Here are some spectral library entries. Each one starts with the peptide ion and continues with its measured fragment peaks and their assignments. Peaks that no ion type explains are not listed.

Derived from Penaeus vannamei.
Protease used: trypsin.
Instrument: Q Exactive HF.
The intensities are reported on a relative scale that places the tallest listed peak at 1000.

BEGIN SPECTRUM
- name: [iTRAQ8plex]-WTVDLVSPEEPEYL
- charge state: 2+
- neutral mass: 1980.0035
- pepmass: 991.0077
1460.755: 115 (b10)
1432.751: 29 (a10)
1331.707: 55 (b9)
1105.616: 258 (b7)
1087.603: 156 (b7-H2O)
1018.583: 452 (b6)
919.513: 410 (b5)
891.519: 64 (a5)
876.391: 52 (y7)
806.430: 496 (b4)
691.404: 135 (b3)
673.389: 43 (b3-H2O)
592.335: 103 (b2)
582.240: 72 (PEEPE internal)
574.323: 45 (b2-H2O)
521.261: 418 (y4)
503.254: 47 (y4-H2O)
491.285: 234 (b1)
463.291: 57 (a1)
390.166: 329 (PEY internal)
372.152: 34 (PEY-H2O internal)
356.145: 312 (PEE internal)
338.134: 104 (PEE-H2O internal)
314.135: 63 (SPE internal)
295.165: 375 (y2)
293.113: 44 (EY internal)
259.091: 42 (EE internal)
227.103: 1000 (PE internal)
209.092: 45 (PE-H2O internal)
199.108: 323 (PE-CO internal)
185.093: 47 (SP internal)
157.097: 54 (SP-CO internal)
136.076: 323 (imm. Y)
132.102: 54 (y1)
102.055: 58 (imm. E)
END SPECTRUM
Conf.: 0.99

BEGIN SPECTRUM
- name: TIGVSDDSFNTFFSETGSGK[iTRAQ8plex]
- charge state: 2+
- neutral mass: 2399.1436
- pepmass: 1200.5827
1478.748: 251 (y11)
1461.722: 85 (y11-NH3)
1364.695: 269 (y10)
1263.650: 438 (y9)
1116.583: 845 (y8)
1098.578: 80 (y8-H2O)
969.516: 1000 (y7)
951.512: 97 (y7-H2O)
882.485: 300 (y6)
864.476: 95 (y6-H2O)
757.337: 74 (b8-H2O)
753.440: 716 (y5)
652.394: 667 (y4)
595.372: 277 (y3)
508.339: 516 (y2)
451.315: 611 (y1)
405.123: 112 (SDDS internal)
371.231: 131 (b4)
343.234: 295 (a4)
318.093: 304 (SDD internal)
272.161: 987 (b3)
254.150: 87 (b3-H2O)
244.129: 140 (GVS internal)
216.098: 101 (NT internal)
215.139: 603 (b2)
203.067: 98 (SD internal)
187.144: 887 (a2)
157.097: 256 (GV internal)
129.103: 238 (GV-CO internal)
END SPECTRUM
Conf.: 0.99